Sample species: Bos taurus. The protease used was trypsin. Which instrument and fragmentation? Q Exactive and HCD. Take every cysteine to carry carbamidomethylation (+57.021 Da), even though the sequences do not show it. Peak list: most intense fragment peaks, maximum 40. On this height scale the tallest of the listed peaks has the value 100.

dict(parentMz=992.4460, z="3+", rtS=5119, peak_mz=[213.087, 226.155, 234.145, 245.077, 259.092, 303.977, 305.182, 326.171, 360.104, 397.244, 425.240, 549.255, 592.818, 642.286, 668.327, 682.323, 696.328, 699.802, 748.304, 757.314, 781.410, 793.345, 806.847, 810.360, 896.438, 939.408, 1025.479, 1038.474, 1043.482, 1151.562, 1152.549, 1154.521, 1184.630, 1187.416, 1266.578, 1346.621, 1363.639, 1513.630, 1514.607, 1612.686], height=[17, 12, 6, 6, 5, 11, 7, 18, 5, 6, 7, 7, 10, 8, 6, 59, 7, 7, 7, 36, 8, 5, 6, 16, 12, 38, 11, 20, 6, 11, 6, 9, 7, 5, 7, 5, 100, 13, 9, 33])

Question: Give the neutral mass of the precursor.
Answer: Neutral mass = 3 × (m/z − 1.00728) = 2974.316 Da.

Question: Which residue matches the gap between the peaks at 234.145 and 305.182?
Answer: The match is alanine (A): gap 71.037, residue mass 71.037.

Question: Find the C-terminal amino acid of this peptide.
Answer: Residue: lysine (K).

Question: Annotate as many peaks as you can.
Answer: 234.145: y(2), 305.182: y(3), 549.255: y(5), 696.328: y(6), 810.360: y(7), 939.408: y(8), 1038.474: y(9), 1151.562: y(10), 1266.578: y(11), 1363.639: y(12), 682.323: y(12)(2+), 668.327: b(6), 781.410: b(7), 896.438: b(8), 1025.479: b(9), 1154.521: b(10), 642.286: b(11)(2+), 699.802: b(12)(2+), 1513.630: b(13), 757.314: b(13)(2+), 1612.686: b(14), 806.847: b(14)(2+), 1346.621: y(12)-17, 748.304: b(13)-18(2+), 213.087: int(PD), 226.155: int(PK), 245.077: int(ED), 259.092: int(EE), 326.171: int(PDL), 360.104: int(EDD), 425.240: int(VPDL)

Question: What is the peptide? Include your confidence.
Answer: TPKPEDIDEEEDDVPDLVENFDEASK
Probability: 99%